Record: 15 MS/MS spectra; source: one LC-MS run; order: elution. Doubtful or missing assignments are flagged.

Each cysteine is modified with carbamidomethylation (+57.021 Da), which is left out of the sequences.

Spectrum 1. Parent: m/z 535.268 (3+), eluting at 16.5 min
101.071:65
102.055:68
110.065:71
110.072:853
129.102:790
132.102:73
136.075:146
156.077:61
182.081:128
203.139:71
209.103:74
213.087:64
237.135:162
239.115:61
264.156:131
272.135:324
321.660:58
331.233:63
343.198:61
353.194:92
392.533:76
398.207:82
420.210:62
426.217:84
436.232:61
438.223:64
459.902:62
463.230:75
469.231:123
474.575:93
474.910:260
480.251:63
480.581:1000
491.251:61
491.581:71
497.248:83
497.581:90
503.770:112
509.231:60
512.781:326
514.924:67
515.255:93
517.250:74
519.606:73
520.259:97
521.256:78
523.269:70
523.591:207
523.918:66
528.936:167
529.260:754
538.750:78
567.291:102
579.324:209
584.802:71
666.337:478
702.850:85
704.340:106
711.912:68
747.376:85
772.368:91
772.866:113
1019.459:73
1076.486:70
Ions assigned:
m/z 182.081: y1+
m/z 567.291: y4+
m/z 704.340: y5+
m/z 1019.459: y8+
m/z 1076.486: y9+
m/z 538.750: y9++
m/z 666.337: y11++
m/z 272.135: b2+
m/z 264.156: b4++
m/z 353.194: b3-H2O+
m/z 702.850: b12-NH3++
m/z 528.936: prec-H2O+++
m/z 529.260: prec-NH3+++
m/z 523.269: int HRTQ
m/z 101.071: imm Q
m/z 110.072: imm H
m/z 136.075: imm Y
Best hit: RDVRGPSMHRTQY at M+1 - firm
Formula: C66H107N25O20S

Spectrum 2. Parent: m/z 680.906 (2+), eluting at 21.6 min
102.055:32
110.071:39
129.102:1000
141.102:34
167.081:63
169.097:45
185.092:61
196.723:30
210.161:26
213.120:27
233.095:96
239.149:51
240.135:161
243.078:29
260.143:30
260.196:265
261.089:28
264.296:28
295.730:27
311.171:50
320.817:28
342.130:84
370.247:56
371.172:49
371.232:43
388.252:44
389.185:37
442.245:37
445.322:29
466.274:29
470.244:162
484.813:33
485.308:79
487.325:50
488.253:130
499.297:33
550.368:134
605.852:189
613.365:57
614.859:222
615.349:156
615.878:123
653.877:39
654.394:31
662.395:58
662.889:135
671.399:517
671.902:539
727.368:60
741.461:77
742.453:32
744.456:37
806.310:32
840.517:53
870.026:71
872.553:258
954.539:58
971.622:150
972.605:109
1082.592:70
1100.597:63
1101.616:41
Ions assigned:
m/z 260.196: y2+
m/z 388.252: y3+
m/z 487.325: y4+
m/z 744.456: y6+
m/z 872.553: y7+
m/z 971.622: y8+
m/z 550.368: y9++
m/z 615.878: y10++
m/z 261.089: b2+
m/z 389.185: b3+
m/z 488.253: b4+
m/z 1100.597: b9+
m/z 614.859: b10++
m/z 370.247: y3-H2O+
m/z 371.232: y3-NH3+
m/z 243.078: b2-H2O+
m/z 371.172: b3-H2O+
m/z 470.244: b4-H2O+
m/z 727.368: b6-H2O+
m/z 954.539: b8-H2O+
m/z 1082.592: b9-H2O+
m/z 605.852: b10-H2O++
m/z 102.055: a1+
m/z 233.095: a2+
m/z 671.399: prec-H2O++
m/z 671.902: prec-NH3++
m/z 260.143: int MK
m/z 485.308: int KVKE
Best hit: EMKVKEKVQKL at M+1 - firm
Formula: C60H110N16O17S

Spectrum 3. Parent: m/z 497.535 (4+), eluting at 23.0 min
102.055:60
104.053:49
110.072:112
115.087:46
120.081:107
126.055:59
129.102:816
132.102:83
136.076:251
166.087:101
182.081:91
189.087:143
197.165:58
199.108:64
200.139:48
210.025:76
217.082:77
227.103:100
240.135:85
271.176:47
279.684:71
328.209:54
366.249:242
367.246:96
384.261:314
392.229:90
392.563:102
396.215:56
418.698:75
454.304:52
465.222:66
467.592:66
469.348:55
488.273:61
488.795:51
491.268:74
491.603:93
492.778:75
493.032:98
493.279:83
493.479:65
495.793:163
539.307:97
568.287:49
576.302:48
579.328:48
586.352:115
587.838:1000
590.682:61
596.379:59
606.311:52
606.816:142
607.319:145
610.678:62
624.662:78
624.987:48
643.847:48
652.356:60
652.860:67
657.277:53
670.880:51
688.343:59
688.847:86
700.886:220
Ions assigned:
m/z 182.081: y1+
m/z 495.793: y8++
m/z 539.307: y9++
m/z 587.838: y10++
m/z 392.229: y10+++
m/z 652.356: y11++
m/z 700.886: y12++
m/z 467.592: y12+++
m/z 590.682: y15+++
m/z 217.082: b2+
m/z 586.352: b5+
m/z 579.328: y10-NH3++
m/z 643.847: y11-NH3++
m/z 189.087: a2+
m/z 492.778: prec-H2O++++
m/z 493.032: prec-NH3++++
m/z 102.055: imm E
m/z 136.076: imm Y
m/z 392.563: y10+++ 13C
m/z 493.279: prec-NH3++++ 13C
m/z 652.860: y11++ 13C
Best hit: SEKKIPEPSPVTRRKAY at M+1 - good
Formula: C88H148N26O26

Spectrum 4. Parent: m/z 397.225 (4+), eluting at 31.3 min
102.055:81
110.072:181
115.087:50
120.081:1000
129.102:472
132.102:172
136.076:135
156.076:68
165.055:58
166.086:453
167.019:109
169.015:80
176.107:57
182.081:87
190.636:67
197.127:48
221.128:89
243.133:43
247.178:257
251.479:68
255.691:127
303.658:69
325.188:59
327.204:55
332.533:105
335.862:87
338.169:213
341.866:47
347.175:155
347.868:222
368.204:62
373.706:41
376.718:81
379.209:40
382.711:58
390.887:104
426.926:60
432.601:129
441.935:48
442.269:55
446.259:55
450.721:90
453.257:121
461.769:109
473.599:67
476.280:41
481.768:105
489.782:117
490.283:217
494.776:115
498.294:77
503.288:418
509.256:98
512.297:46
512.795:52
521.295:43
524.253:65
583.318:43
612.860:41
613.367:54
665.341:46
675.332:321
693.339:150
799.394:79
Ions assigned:
m/z 132.102: y1+
m/z 446.259: y4+
m/z 583.318: y5+
m/z 799.394: y7+
m/z 450.721: y8++
m/z 524.253: y9++
m/z 129.102: b2++
m/z 675.332: int PIFTSE
m/z 102.055: imm E
m/z 110.072: imm H
m/z 120.081: imm F
Best hit: KKAPIFTSEHGEKL at M+1 - firm
Formula: C72H117N19O21

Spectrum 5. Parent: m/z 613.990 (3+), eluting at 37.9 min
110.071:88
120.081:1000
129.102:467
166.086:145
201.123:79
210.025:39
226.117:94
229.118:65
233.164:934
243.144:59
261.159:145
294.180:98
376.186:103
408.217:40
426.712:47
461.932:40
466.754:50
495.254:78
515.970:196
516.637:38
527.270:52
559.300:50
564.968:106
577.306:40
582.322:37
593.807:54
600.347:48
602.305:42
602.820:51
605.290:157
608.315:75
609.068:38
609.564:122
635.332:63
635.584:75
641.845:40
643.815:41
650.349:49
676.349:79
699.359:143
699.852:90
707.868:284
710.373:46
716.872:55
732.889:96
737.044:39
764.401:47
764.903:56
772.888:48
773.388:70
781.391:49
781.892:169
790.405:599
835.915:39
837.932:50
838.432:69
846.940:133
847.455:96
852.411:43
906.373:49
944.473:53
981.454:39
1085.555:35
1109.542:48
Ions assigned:
m/z 166.086: y1+
m/z 294.180: y2+
m/z 408.217: y3+
m/z 495.254: y4+
m/z 852.411: y7+
m/z 426.712: y7++
m/z 981.454: y8+
m/z 1109.542: y9+
m/z 676.349: y11++
m/z 732.889: y12++
m/z 790.405: y13++
m/z 527.270: y13+++
m/z 846.940: y14++
m/z 564.968: y14+++
m/z 261.159: b2+
m/z 376.186: b3+
m/z 716.872: b12++
m/z 837.932: b14++
m/z 781.391: y13-H2O++
m/z 781.892: y13-NH3++
m/z 838.432: y14-NH3++
m/z 243.144: b2-H2O+
m/z 1085.555: b9-NH3+
m/z 707.868: b12-H2O++
m/z 764.903: b13-H2O++
m/z 233.164: a2+
m/z 608.315: prec-NH3+++
m/z 201.123: int ID-CO
m/z 229.118: int ID
m/z 120.081: imm F
Best hit: FIDLNKKENKN(deam)SNKF - fair; or FIDLNKKEN(deam)KNSNKF - speculative
The doubt is over which residue is modified.

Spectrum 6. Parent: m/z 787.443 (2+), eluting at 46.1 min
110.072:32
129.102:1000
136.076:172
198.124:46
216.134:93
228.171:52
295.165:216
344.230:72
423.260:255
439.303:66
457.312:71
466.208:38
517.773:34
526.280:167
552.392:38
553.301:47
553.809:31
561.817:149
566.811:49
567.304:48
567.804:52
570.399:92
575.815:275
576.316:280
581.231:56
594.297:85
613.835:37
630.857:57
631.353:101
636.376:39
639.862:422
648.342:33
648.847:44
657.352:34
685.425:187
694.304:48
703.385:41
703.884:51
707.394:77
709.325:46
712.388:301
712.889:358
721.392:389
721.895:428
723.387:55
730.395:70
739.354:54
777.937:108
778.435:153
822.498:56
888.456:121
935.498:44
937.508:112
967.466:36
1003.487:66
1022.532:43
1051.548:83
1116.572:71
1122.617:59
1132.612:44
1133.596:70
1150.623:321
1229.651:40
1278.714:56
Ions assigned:
m/z 295.165: y2+
m/z 423.260: y3+
m/z 636.376: y5+
m/z 888.456: y7+
m/z 1003.487: y8+
m/z 1116.572: y9+
m/z 1229.651: y10+
m/z 216.134: b2+
m/z 344.230: b3+
m/z 457.312: b4+
m/z 570.399: b5+
m/z 685.425: b6+
m/z 937.508: b8+
m/z 1051.548: b9+
m/z 526.280: b9++
m/z 1150.623: b10+
m/z 575.815: b10++
m/z 1278.714: b11+
m/z 639.862: b11++
m/z 721.392: b12++
m/z 198.124: b2-H2O+
m/z 439.303: b4-H2O+
m/z 552.392: b5-H2O+
m/z 517.773: b9-NH3++
m/z 1132.612: b10-H2O+
m/z 1133.596: b10-NH3+
m/z 566.811: b10-H2O++
m/z 567.304: b10-NH3++
m/z 630.857: b11-H2O++
m/z 631.353: b11-NH3++
m/z 712.388: b12-H2O++
m/z 712.889: b12-NH3++
m/z 777.937: prec-H2O++
m/z 778.435: prec-NH3++
m/z 228.171: int VK
m/z 110.072: imm H
m/z 136.076: imm Y
m/z 567.804: b10-NH3++ 13C
m/z 576.316: b10++ 13C
m/z 721.895: b12++ 13C
Best hit: KSKLLDHDNVKYL at M+1 - firm
Formula: C71H117N19O21

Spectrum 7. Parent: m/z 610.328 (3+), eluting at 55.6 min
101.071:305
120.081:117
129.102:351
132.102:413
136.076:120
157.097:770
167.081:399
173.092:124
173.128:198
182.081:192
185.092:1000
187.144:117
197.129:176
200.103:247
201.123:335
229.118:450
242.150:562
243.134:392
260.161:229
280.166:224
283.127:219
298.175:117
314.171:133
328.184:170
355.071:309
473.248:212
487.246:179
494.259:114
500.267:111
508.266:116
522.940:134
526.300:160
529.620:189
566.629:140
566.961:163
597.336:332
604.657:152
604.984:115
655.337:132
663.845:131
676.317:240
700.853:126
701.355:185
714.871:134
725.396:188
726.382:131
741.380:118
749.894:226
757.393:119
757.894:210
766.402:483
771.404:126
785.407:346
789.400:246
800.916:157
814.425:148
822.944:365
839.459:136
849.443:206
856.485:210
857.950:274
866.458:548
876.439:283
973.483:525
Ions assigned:
m/z 132.102: y1+
m/z 260.161: y2+
m/z 856.485: y8+
m/z 766.402: y15++
m/z 822.944: y16++
m/z 866.458: y17++
m/z 185.092: b2+
m/z 298.175: b3+
m/z 973.483: b10+
m/z 487.246: b10++
m/z 663.845: b13++
m/z 749.894: b15++
m/z 785.407: b16++
m/z 849.443: b17++
m/z 242.150: y2-H2O+
m/z 243.134: y2-NH3+
m/z 314.171: y3-NH3+
m/z 839.459: y8-NH3+
m/z 757.393: y15-H2O++
m/z 757.894: y15-NH3++
m/z 814.425: y16-NH3++
m/z 857.950: y17-NH3++
m/z 167.081: b2-H2O+
m/z 280.166: b3-H2O+
m/z 655.337: b13-NH3++
m/z 741.380: b15-NH3++
m/z 157.097: a2+
m/z 604.657: prec-NH3+++
m/z 173.092: int TA
m/z 173.128: int SI-CO
m/z 200.103: int AQ
m/z 201.123: int SI
m/z 526.300: int PKQTA
m/z 597.336: int PKQTAA
m/z 101.071: imm Q
m/z 120.081: imm F
Best hit: PSIGSGRNGFPKQTAAQL - firm
Formula: C79H129N25O25

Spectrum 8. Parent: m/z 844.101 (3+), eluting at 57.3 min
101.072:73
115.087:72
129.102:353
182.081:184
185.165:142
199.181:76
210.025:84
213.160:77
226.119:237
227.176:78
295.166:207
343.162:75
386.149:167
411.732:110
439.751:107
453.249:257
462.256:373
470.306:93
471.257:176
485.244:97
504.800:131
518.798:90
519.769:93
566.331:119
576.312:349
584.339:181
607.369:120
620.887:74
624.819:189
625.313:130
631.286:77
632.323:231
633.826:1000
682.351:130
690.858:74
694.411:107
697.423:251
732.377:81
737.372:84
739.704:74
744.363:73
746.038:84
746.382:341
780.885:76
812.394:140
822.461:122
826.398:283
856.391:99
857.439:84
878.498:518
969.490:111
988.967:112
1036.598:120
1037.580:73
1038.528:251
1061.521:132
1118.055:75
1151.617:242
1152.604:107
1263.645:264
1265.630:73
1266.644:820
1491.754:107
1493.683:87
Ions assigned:
m/z 182.081: y1+
m/z 295.166: y2+
m/z 878.498: y8+
m/z 439.751: y8++
m/z 1038.528: y9+
m/z 519.769: y9++
m/z 1263.645: y11+
m/z 632.323: y11++
m/z 1493.683: y13+
m/z 213.160: b2+
m/z 470.306: b4+
m/z 607.369: b5+
m/z 822.461: b7+
m/z 411.732: b7++
m/z 462.256: b8++
m/z 1036.598: b9+
m/z 518.798: b9++
m/z 1151.617: b10+
m/z 576.312: b10++
m/z 1266.644: b11+
m/z 633.826: b11++
m/z 682.351: b12++
m/z 1491.754: b13+
m/z 746.382: b13++
m/z 826.398: b14++
m/z 1061.521: b19++
m/z 1118.055: b20++
m/z 453.249: b8-H2O++
m/z 624.819: b11-H2O++
m/z 625.313: b11-NH3++
m/z 737.372: b13-H2O++
m/z 988.967: b18-NH3++
m/z 185.165: a2+
m/z 199.181: int IL-CO
m/z 226.119: int PQ
m/z 227.176: int IL
m/z 343.162: int PSGT
m/z 386.149: int PQC
m/z 471.257: int PSGTK
m/z 584.339: int PSGTKI
m/z 101.072: imm Q
Best hit: LVTRHSQTIDDPQCPSGTKILY at M+1 - firm
Formula: C109H177N31O36S

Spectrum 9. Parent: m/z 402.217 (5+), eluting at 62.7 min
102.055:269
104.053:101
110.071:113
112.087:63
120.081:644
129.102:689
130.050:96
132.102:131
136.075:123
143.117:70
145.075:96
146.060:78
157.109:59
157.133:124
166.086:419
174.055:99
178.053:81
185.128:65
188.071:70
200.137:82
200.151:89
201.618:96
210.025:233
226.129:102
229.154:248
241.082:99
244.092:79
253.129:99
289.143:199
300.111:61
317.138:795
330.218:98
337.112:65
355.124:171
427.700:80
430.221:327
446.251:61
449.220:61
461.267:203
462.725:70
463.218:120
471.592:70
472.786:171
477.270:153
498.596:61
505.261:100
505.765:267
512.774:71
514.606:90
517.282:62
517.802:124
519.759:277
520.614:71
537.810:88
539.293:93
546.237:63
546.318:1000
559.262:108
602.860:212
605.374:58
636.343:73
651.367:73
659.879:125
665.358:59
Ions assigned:
m/z 166.086: y1+
m/z 461.267: y7++
m/z 517.802: y8++
m/z 546.318: y9++
m/z 602.860: y10++
m/z 659.879: y11++
m/z 317.138: b2+
m/z 430.221: b3+
m/z 559.262: b4+
m/z 537.810: y9-NH3++
m/z 651.367: y11-NH3++
m/z 300.111: b2-NH3+
m/z 449.220: b7-H2O++
m/z 289.143: a2+
m/z 244.092: int EN
m/z 102.055: imm E
m/z 112.087: imm R-NH3
m/z 120.081: imm F
Best hit: RCLEENLGIDKRVTRF at M+1 - firm
Formula: C85H144N28O26S

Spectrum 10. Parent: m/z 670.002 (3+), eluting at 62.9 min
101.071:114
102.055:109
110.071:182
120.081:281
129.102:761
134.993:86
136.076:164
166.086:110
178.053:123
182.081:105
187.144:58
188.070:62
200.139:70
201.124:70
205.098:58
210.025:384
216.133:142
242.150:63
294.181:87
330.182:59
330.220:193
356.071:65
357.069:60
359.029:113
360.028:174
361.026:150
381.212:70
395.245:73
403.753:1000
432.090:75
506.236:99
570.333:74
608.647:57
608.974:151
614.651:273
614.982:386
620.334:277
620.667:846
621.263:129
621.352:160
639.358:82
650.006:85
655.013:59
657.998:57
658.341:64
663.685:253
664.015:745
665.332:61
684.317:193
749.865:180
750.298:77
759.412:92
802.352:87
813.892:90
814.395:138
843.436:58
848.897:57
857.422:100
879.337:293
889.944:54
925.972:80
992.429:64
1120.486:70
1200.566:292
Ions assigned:
m/z 166.086: y1+
m/z 294.181: y2+
m/z 381.212: y3+
m/z 759.412: y6+
m/z 506.236: b4+
m/z 621.263: b5+
m/z 750.298: b6+
m/z 879.337: b7+
m/z 992.429: b8+
m/z 1120.486: b9+
m/z 749.865: b12++
m/z 813.892: b13++
m/z 857.422: b14++
m/z 620.334: y10-H2O++
m/z 684.317: b11-H2O++
m/z 848.897: b14-NH3++
m/z 101.071: imm Q
m/z 102.055: imm E
m/z 110.071: imm H
m/z 120.081: imm F
m/z 814.395: b13++ 13C
Best hit: RSFDDEEIQKHLQSKF at M+1 - firm
Formula: C88H135N25O29

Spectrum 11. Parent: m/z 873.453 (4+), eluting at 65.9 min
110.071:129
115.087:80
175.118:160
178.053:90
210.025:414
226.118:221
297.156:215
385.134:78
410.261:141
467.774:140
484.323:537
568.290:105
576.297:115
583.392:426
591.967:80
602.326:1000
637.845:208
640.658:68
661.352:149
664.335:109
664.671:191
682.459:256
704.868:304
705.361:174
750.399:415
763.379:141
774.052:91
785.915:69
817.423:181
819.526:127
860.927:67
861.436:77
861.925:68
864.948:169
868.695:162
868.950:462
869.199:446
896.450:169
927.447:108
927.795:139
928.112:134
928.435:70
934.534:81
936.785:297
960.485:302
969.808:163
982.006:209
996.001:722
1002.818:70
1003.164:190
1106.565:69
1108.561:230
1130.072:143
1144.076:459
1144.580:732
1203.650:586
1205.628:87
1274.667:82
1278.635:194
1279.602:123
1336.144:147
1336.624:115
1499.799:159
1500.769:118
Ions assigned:
m/z 175.118: y1+
m/z 484.323: y4+
m/z 583.392: y5+
m/z 682.459: y6+
m/z 819.526: y7+
m/z 410.261: y7++
m/z 934.534: y8+
m/z 467.774: y8++
m/z 1203.650: y11+
m/z 602.326: y11++
m/z 1274.667: y12+
m/z 637.845: y12++
m/z 1499.799: y14+
m/z 750.399: y14++
m/z 785.915: y15++
m/z 576.297: b12++
m/z 661.352: b14++
m/z 704.868: b15++
m/z 817.423: b17++
m/z 860.927: b18++
m/z 896.450: b19++
m/z 960.485: b20++
m/z 640.658: b20+++
m/z 996.001: b21++
m/z 664.335: b21+++
m/z 1108.561: b23++
m/z 1144.076: b24++
m/z 1278.635: b27++
m/z 1336.144: b28++
m/z 936.785: b29+++
m/z 969.808: b30+++
m/z 1002.818: b31+++
m/z 868.695: prec-H2O++++
m/z 868.950: prec-NH3++++
m/z 226.118: int PQ
m/z 297.156: int QAP
m/z 385.134: int PGDN(deam)
m/z 110.071: imm H
m/z 664.671: b21+++ 13C
m/z 861.436: b18++ 13C
m/z 869.199: prec-NH3++++ 13C
m/z 1144.580: b24++ 13C
Best hit: GRRVASGPSPGEGISPQSAQAPQAPGDN(deam)HVVPVLR at M+1 - good
Formula: C148H241N49O49

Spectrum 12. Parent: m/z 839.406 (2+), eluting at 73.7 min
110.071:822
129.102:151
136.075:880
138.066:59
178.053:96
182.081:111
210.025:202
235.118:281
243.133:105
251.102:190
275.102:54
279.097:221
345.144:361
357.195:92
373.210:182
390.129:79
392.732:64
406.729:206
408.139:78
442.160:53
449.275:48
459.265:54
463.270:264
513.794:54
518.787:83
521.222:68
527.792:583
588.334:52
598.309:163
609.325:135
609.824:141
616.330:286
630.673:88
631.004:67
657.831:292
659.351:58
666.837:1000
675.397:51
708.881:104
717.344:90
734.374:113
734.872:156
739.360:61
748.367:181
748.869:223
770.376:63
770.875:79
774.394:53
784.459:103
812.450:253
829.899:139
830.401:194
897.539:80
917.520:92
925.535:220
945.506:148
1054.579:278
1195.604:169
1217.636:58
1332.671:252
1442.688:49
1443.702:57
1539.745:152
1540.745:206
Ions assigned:
m/z 182.081: y1+
m/z 345.144: y2+
m/z 1442.688: y12+
m/z 1539.745: y13+
m/z 770.376: y13++
m/z 235.118: b2+
m/z 616.330: b6+
m/z 357.195: b7++
m/z 812.450: b8+
m/z 406.729: b8++
m/z 925.535: b9+
m/z 463.270: b9++
m/z 1054.579: b10+
m/z 527.792: b10++
m/z 1217.636: b11+
m/z 609.325: b11++
m/z 1332.671: b12+
m/z 666.837: b12++
m/z 748.367: b13++
m/z 442.160: y3-H2O+
m/z 373.210: b3-H2O+
m/z 518.787: b10-H2O++
m/z 657.831: b12-H2O++
m/z 739.360: b13-H2O++
m/z 588.334: a6+
m/z 784.459: a8+
m/z 897.539: a9+
m/z 829.899: prec-H2O++
m/z 243.133: int LE
m/z 251.102: int YD-CO
m/z 279.097: int YD
m/z 390.129: int EYD-H2O
m/z 408.139: int EYD
m/z 521.222: int LEYD
m/z 717.344: int PVLEYD
m/z 110.071: imm H
m/z 136.075: imm Y
m/z 609.824: b11++ 13C
m/z 748.869: b13++ 13C
m/z 770.875: y13++ 13C
m/z 830.401: prec-H2O++ 13C
m/z 1443.702: y12+ 13C
m/z 1540.745: y13+ 13C
Best hit: HPRGPAPVLEYDYY at M+1 - firm
Formula: C79H109N19O22

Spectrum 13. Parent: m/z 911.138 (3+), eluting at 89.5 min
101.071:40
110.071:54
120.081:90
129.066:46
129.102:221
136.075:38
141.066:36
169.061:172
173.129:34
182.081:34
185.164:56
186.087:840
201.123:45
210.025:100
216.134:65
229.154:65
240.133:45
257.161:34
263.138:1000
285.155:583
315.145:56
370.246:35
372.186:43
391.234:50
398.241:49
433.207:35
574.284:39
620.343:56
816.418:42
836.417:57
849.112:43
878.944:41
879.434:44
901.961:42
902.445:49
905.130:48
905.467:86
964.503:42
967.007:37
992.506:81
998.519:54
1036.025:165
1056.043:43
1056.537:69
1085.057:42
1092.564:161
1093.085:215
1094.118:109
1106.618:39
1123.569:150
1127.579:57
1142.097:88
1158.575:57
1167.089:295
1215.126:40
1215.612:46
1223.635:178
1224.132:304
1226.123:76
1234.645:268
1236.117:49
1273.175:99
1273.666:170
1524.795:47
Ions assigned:
m/z 263.138: y2+
m/z 391.234: y3+
m/z 620.343: y6+
m/z 836.417: y8+
m/z 964.503: y9+
m/z 1092.564: y10+
m/z 1123.569: y20++
m/z 1167.089: y21++
m/z 1223.635: y22++
m/z 1273.175: y23++
m/z 849.112: y23+++
m/z 186.087: b2+
m/z 285.155: b3+
m/z 398.241: b4+
m/z 1524.795: b14+
m/z 998.519: b18++
m/z 1056.043: b19++
m/z 1234.645: b23++
m/z 1158.575: y21-NH3++
m/z 1215.126: y22-NH3++
m/z 169.061: b2-NH3+
m/z 1226.123: b23-NH3++
m/z 257.161: a3+
m/z 370.246: a4+
m/z 905.130: prec-NH3+++
m/z 173.129: int IS-CO
m/z 201.123: int IS
m/z 216.134: int SK
m/z 101.071: imm Q
m/z 120.081: imm F
m/z 905.467: prec-NH3+++ 13C
m/z 1056.537: b19++ 13C
m/z 1224.132: y22++ 13C
m/z 1273.666: y23++ 13C
Best hit: GQVISGQEVVREIENQKTDAASKPF at M+1 - firm
Formula: C117H192N34O41

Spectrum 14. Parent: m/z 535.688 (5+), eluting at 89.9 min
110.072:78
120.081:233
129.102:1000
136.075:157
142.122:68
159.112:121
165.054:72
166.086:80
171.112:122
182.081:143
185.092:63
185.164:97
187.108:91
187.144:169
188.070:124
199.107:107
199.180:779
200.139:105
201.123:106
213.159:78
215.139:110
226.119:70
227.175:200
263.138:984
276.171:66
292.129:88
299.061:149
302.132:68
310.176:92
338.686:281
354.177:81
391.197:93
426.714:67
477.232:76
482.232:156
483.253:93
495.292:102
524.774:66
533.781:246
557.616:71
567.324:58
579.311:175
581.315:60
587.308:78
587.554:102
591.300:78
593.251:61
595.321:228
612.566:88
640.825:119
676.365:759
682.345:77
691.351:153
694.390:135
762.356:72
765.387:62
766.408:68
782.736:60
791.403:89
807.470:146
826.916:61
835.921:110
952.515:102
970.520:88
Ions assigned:
m/z 182.081: y1+
m/z 310.176: y2+
m/z 579.311: y5+
m/z 676.365: y6+
m/z 338.686: y6++
m/z 533.781: y9++
m/z 591.300: y10++
m/z 691.351: y12++
m/z 782.736: y21+++
m/z 227.175: b2+
m/z 524.774: y9-H2O++
m/z 682.345: y12-H2O++
m/z 581.315: b11-H2O++
m/z 199.180: a2+
m/z 391.197: int DFK
m/z 495.292: int PPTAK
m/z 110.072: imm H
m/z 120.081: imm F
m/z 136.075: imm Y
Best hit: LITPSEKSVHSLISDFKDPPTAKY at M+1 - good
Formula: C122H193N29O38

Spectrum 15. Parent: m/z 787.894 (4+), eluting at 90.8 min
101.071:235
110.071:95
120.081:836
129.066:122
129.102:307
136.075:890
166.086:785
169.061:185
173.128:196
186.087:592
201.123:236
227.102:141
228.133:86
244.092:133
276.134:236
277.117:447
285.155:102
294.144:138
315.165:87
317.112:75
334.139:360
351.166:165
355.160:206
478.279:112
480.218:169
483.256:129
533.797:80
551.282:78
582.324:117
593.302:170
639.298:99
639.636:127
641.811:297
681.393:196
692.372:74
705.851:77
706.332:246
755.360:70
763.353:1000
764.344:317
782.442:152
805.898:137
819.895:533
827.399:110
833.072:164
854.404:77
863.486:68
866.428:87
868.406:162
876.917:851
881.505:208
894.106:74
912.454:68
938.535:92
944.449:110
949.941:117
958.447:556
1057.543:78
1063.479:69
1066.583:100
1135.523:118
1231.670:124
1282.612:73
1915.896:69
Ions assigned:
m/z 166.086: y1+
m/z 294.144: y2+
m/z 351.166: y3+
m/z 551.282: y5+
m/z 1231.670: y11+
m/z 129.066: b2+
m/z 244.092: b3+
m/z 480.218: b5+
m/z 593.302: b6+
m/z 692.372: b7+
m/z 1282.612: b12+
m/z 641.811: b12++
m/z 706.332: b13++
m/z 763.353: b14++
m/z 819.895: b15++
m/z 876.917: b16++
m/z 1915.896: b17+
m/z 958.447: b17++
m/z 639.298: b17+++
m/z 1135.523: b20++
m/z 833.072: b22+++
m/z 276.134: y2-H2O+
m/z 277.117: y2-NH3+
m/z 334.139: y3-NH3+
m/z 868.406: b16-NH3++
m/z 949.941: b17-NH3++
m/z 101.071: a2+
m/z 173.128: int VT-CO
m/z 186.087: int GQ
m/z 201.123: int VT
m/z 227.102: int PE
m/z 228.133: int NL
m/z 285.155: int VGQ
m/z 355.160: int PEQ
m/z 483.256: int PEQK
m/z 582.324: int PEQKV
m/z 681.393: int PEQKVV
m/z 110.071: imm H
m/z 120.081: imm F
m/z 136.075: imm Y
m/z 639.636: b17+++ 13C
Best hit: AGDVHIVRGDFDENLNYPEQKVVTVGQF at M+2 - firm
Formula: C140H212N38O45

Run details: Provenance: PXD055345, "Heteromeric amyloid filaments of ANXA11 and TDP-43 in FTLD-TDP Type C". Organism: Homo sapiens. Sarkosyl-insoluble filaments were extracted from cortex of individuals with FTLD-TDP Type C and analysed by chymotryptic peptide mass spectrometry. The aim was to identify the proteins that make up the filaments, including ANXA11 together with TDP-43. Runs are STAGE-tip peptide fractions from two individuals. Sample conditions: material: prefrontal cortex, sarkosyl-insoluble filament extract; clinical group: FTLD-TDP type C; extract: sarkosyl-insoluble, chymotrypsin digest; fraction: 4. Digest: chymotrypsin. The instrument was Q Exactive Plus, and the fragmentation method was HCD.